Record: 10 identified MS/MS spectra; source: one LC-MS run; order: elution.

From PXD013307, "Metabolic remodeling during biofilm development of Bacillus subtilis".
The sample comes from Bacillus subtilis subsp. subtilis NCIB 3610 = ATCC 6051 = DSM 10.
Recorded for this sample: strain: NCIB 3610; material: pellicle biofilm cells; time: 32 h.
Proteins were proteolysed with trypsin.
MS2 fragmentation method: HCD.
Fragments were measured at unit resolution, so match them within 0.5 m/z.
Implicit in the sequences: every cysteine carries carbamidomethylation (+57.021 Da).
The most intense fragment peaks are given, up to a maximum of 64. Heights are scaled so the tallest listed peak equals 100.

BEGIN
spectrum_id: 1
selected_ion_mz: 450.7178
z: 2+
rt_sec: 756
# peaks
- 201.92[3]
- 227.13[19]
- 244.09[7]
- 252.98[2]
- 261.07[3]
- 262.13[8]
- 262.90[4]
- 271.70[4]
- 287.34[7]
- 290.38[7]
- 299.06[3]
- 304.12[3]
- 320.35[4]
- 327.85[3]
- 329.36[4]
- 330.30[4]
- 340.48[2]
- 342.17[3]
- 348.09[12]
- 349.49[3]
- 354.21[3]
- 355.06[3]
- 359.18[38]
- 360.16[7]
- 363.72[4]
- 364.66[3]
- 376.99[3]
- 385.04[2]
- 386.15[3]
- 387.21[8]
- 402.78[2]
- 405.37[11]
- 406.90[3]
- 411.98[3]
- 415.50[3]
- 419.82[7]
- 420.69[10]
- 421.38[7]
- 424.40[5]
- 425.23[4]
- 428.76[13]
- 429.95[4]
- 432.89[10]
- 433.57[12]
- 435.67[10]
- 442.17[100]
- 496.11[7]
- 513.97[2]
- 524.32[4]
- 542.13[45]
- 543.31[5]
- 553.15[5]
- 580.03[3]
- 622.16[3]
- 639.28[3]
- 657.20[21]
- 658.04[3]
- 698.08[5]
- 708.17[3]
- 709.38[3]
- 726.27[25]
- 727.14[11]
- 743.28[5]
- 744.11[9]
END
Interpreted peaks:
542.13: y4
359.18: b3
726.27: b6
657.20: y5
227.13: b2-NH3
727.14: b6 M+1
405.37: y3
387.21: y3-H2O
244.09: b2
360.16: b3 M+1
496.11: b4
543.31: y4 M+1
658.04: y5 M+1
304.12: y2
708.17: b6-H2O
639.28: y5-H2O
342.17: b3-NH3
Proposed peptide: SRDHTER 0.99
Modified residues: none
Theoretical neutral mass: 899.4209 Da
Mass error: +0.1 ppm
Measured neutral mass: 899.421 Da
Order not shown by the fragments: S1-R2

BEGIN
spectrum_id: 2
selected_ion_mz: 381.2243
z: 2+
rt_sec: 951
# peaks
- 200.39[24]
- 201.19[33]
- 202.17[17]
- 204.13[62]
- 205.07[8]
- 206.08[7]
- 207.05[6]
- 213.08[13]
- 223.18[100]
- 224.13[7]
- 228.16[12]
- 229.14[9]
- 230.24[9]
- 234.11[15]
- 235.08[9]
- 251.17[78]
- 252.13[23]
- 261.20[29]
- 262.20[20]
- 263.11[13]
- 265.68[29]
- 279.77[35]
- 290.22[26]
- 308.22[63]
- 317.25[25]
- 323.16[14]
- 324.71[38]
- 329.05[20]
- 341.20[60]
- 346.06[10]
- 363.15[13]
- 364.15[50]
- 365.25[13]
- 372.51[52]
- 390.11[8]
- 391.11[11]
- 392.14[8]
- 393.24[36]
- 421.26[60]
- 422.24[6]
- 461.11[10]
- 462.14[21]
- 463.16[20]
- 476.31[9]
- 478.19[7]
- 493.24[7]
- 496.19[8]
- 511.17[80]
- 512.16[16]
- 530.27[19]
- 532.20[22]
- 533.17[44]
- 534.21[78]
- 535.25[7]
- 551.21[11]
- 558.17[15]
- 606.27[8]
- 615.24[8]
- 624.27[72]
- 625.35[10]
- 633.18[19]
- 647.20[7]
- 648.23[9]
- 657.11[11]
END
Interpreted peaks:
223.18: a2
511.17: y5
251.17: b2
624.27: y6
308.22: b3
204.13: y2
421.26: b4
341.20: y3
372.51: precursor-H2O 2+
279.77: b5 2+
290.22: b3-H2O
512.16: y5 M+1
323.16: y3-H2O
625.35: y6 M+1
615.24: b6
493.24: y5-H2O
422.24: b4 M+1
Proposed peptide: HLGIHGK 0.99
Modified residues: none
Theoretical neutral mass: 760.4344 Da
Mass error: -0.5 ppm
Measured neutral mass: 760.434 Da
Order not shown by the fragments: none

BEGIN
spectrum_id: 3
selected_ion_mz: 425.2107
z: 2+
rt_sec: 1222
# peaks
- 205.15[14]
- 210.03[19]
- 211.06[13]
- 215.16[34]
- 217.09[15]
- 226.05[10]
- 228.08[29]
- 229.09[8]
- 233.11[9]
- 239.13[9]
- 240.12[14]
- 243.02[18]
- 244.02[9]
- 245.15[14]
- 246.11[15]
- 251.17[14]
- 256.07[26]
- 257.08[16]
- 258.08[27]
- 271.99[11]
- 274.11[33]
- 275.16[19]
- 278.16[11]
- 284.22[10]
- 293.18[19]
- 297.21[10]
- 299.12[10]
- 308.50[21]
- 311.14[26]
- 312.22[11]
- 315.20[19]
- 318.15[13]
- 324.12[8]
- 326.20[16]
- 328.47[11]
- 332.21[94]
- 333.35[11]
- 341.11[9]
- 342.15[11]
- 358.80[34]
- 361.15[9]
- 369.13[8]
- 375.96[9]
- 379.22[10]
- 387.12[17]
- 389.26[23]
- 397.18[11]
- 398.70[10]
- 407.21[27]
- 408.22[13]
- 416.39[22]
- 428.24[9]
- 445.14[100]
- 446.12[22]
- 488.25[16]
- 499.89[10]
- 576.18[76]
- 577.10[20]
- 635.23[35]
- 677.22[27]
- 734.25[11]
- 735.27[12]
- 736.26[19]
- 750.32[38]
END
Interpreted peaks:
445.14: y4
332.21: y3
576.18: y5
274.11: b3
677.22: y6
256.07: b3-H2O
416.39: precursor-H2O 2+
446.12: y4 M+1
577.10: y5 M+1
387.12: b4-H2O
246.11: a3
734.25: y7
Proposed peptide: DGTMLGQK 0.99
Modified residues: none
Theoretical neutral mass: 848.4062 Da
Mass error: +0.8 ppm
Measured neutral mass: 848.407 Da
Order not shown by the fragments: G6-K8

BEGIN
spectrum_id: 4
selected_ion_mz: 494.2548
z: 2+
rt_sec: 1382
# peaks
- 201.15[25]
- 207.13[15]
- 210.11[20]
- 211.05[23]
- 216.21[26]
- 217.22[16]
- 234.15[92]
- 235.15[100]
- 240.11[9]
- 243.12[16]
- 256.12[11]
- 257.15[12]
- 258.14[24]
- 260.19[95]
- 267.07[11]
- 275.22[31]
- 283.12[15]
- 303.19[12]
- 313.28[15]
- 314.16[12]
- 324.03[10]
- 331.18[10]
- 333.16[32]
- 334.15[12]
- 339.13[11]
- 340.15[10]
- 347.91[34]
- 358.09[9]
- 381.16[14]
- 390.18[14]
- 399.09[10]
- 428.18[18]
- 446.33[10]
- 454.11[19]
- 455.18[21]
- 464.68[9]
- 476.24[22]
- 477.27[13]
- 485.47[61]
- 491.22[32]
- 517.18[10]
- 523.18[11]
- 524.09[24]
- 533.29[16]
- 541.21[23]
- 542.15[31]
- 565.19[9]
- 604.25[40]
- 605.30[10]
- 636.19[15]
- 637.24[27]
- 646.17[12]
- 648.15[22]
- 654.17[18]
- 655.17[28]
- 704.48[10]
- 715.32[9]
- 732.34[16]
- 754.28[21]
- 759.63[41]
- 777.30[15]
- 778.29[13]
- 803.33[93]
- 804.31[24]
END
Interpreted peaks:
234.15: y2
485.47: precursor-H2O 2+
333.16: y3
542.15: b5
655.17: b6
637.24: b6-H2O
211.05: b2
455.18: b4
754.28: b7
533.29: y5
777.30: y7
267.07: y5 2+
446.33: y4
Proposed peptide: [Gln->pyro-Glu]-QVEDSLVSK 0.99
Modified residues: cyclisation to pyroglutamate on the N-terminus
Theoretical neutral mass: 986.4920 Da
Mass error: +3.0 ppm
Measured neutral mass: 986.495 Da
Order not shown by the fragments: Q1-V2, E3-D4, S8-K9

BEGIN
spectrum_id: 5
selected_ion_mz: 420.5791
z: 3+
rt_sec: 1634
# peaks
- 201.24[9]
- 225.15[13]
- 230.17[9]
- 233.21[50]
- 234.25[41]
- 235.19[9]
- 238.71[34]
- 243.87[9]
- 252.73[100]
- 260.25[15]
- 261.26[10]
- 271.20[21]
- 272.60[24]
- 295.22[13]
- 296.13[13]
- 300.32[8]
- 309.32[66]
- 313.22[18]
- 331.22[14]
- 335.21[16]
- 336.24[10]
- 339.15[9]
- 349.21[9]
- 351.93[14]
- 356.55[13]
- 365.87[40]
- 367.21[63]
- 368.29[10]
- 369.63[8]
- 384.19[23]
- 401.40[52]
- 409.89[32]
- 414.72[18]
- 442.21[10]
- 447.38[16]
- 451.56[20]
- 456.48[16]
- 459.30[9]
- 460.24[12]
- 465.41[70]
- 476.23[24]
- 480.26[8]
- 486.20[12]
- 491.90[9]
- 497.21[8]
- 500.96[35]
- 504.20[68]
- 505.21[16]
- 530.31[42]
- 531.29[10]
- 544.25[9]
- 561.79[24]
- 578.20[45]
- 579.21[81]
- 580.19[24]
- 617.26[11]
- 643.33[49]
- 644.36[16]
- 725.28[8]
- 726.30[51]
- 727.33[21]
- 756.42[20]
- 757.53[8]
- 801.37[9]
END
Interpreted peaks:
252.73: b5 2+
465.41: b9 2+
504.20: b5
309.32: b6 2+
367.21: b4
401.40: b8 2+
643.33: y6
530.31: y5
365.87: b7 2+
500.96: b10 2+
561.79: y11 2+
756.42: y7
414.72: precursor-H2O 3+
505.21: b5 M+1
644.36: y6 M+1
447.38: y8 2+
260.25: y2
331.22: y3
225.15: b2
486.20: b5-H2O
617.26: b6
531.29: y5 M+1
442.21: y4-NH3
368.29: b4 M+1
801.37: b8
459.30: y4
349.21: b4-H2O
757.53: y7 M+1
Proposed peptide: HSAAHLLAQAIK 0.99
Modified residues: none
Theoretical neutral mass: 1258.7146 Da
Mass error: +0.7 ppm
Measured neutral mass: 1258.715 Da
Order not shown by the fragments: I11-K12

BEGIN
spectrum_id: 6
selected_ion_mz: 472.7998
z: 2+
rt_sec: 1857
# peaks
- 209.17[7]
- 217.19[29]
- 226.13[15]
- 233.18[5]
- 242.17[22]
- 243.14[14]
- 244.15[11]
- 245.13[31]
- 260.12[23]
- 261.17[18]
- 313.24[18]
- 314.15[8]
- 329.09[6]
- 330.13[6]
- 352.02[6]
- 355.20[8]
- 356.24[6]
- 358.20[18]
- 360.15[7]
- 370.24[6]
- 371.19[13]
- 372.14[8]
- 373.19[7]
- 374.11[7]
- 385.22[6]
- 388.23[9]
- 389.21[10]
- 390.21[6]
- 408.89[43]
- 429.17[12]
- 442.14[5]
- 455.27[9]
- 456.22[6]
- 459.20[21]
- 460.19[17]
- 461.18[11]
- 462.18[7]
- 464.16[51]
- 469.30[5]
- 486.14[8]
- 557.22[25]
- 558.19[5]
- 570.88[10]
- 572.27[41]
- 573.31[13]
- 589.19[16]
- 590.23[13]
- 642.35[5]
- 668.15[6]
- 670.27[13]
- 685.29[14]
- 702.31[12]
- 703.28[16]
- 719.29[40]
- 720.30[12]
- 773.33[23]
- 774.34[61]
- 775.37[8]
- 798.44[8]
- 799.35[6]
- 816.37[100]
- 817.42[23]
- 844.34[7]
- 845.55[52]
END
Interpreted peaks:
816.37: y7
464.16: precursor-H2O 2+
408.89: y7 2+
572.27: y5
719.29: y6
557.22: b5
260.12: y2
817.42: y7 M+1
242.17: y2-H2O
459.20: y4
226.13: b2
685.29: b6
573.31: y5 M+1
720.30: y6 M+1
702.31: y6-NH3
388.23: y3
355.20: b3-H2O
798.44: b7
486.14: b4
360.15: y6 2+
209.17: b2-NH3
370.24: y3-H2O
442.14: y4-NH3
469.30: b4-NH3
558.19: b5 M+1
Proposed peptide: KPFLAQLK 0.99
Modified residues: none
Theoretical neutral mass: 943.5855 Da
Mass error: -0.5 ppm
Measured neutral mass: 943.585 Da
Order not shown by the fragments: none

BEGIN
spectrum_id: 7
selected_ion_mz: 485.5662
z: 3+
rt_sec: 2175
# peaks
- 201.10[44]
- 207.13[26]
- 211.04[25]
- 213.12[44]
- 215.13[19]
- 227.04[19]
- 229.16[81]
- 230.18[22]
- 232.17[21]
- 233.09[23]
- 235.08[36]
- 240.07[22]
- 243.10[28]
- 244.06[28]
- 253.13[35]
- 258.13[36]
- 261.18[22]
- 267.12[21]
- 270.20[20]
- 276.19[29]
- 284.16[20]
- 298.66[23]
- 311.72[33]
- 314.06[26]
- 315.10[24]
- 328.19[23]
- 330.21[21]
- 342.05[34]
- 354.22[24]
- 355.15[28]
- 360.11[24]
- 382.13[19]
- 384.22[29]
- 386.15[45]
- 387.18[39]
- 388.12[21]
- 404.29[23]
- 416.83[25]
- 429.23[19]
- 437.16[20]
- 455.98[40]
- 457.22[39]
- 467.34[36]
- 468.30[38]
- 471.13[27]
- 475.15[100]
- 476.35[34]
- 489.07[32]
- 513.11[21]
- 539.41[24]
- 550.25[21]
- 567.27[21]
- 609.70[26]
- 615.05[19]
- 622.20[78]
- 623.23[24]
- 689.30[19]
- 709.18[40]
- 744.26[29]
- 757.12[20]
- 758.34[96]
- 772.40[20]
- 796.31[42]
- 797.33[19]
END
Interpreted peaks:
475.15: y4
622.20: y5
796.31: y7
709.18: y6
342.05: b3-H2O
476.35: y4 M+1
311.72: y5 2+
489.07: b4
276.19: y2
355.15: y6 2+
471.13: b4-H2O
623.23: y5 M+1
360.11: b3
330.21: b6 2+
797.33: y7 M+1
Proposed peptide: EMVEVASSFAQEK 0.99
Modified residues: none
Theoretical neutral mass: 1453.6759 Da
Mass error: +0.6 ppm
Measured neutral mass: 1453.677 Da
Order not shown by the fragments: E1-V3, V5-A6, A10-Q11, E12-K13

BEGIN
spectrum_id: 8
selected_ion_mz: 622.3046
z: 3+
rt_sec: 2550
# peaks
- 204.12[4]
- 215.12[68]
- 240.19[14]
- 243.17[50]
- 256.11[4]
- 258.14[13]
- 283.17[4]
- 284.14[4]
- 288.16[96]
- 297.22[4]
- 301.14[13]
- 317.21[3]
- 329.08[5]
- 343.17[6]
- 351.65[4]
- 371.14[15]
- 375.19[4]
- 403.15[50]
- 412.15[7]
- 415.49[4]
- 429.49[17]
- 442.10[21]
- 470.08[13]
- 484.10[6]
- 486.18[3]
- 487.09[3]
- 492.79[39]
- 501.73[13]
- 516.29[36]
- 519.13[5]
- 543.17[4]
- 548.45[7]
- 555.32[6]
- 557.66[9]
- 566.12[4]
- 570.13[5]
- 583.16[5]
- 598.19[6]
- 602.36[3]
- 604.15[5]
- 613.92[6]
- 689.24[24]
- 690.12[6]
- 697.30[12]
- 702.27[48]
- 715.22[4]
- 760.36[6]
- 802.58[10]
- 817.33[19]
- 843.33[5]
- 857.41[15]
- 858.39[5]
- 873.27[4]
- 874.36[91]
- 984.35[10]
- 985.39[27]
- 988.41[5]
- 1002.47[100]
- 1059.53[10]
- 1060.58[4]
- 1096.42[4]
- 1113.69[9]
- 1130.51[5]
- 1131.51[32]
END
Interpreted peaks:
288.16: y2
689.24: y6 or b12 2+
429.49: y8 2+
857.41: y8
301.14: b2
760.36: y7
843.33: b7-H2O
858.39: y8 M+1
375.19: y3
602.36: y5
Proposed peptide: YHWASESFPASNISLR 0.90
Modified residues: none
Theoretical neutral mass: 1863.8904 Da
Mass error: +0.8 ppm
Measured neutral mass: 1863.892 Da
Order not shown by the fragments: Y1-H2, W3-F8, A10-S11, N12-I13, L15-R16

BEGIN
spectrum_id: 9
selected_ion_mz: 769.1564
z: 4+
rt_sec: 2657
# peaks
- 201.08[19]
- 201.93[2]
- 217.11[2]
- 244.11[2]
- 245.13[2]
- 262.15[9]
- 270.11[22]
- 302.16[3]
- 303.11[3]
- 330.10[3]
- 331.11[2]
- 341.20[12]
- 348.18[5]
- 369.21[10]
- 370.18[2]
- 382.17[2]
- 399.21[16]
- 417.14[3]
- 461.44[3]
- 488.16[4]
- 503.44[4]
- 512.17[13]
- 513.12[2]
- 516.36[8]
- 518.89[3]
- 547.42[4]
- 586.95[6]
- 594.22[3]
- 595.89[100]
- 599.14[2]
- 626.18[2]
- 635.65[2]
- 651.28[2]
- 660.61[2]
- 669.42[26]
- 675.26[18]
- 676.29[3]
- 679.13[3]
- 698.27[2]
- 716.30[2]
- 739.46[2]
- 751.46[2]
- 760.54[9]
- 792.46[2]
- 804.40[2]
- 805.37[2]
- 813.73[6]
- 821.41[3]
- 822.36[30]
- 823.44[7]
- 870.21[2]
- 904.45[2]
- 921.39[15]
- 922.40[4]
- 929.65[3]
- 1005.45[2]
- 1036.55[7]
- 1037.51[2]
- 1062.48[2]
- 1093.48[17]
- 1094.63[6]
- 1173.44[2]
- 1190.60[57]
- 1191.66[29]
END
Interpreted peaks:
760.54: y15 2+
813.73: b16 2+
503.44: y9 2+
594.22: y5
1005.45: y9
870.21: b17 2+
1062.48: y10
739.46: b7
Proposed peptide: SDKPVVIVGSMRPSTAISADGPSNLYNAVK 0.90
Modified residues: none
Theoretical neutral mass: 3072.5914 Da
Mass error: +1.7 ppm
Measured neutral mass: 3072.596 Da
Order not shown by the fragments: S1-I7, V8-T15, S18-D20, P22-L25, Y26-K30

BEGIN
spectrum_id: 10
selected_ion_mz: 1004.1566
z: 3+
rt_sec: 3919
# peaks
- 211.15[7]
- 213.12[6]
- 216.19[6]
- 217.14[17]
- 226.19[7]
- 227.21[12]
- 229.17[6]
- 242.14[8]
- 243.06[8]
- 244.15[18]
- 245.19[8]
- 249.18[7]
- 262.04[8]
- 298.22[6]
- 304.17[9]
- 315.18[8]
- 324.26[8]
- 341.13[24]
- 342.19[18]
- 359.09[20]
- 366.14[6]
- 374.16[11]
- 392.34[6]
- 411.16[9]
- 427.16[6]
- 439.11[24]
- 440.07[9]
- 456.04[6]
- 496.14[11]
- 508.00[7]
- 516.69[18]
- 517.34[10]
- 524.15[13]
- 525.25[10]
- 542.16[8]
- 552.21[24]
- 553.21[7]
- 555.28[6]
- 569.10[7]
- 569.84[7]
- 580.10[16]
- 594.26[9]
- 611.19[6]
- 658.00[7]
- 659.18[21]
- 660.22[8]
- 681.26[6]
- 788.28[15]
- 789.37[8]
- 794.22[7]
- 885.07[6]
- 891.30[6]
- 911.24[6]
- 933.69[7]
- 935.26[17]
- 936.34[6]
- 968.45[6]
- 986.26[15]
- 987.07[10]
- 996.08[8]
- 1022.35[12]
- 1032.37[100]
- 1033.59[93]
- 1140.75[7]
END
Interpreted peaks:
1032.37: y8
552.21: b5-NH3
439.11: b4-NH3
659.18: y5
359.09: b3
516.69: y8 2+
935.26: y7
986.26: y17 2+
788.28: y6
1022.35: b9-NH3
496.14: y4
440.07: b4-NH3 M+1
660.22: y5 M+1
262.04: y2
789.37: y6 M+1
553.21: b5-NH3 M+1
794.22: b7-NH3
569.10: b5
936.34: y7 M+1
456.04: b4
Proposed peptide: QDDPILEVEHVGFLDTGIPFEYSFSR 0.90
Modified residues: none
Theoretical neutral mass: 3009.4396 Da
Mass error: +2.8 ppm
Measured neutral mass: 3009.448 Da
Order not shown by the fragments: Q1-D3, L6-E9, H10-I18, S23-F24, S25-R26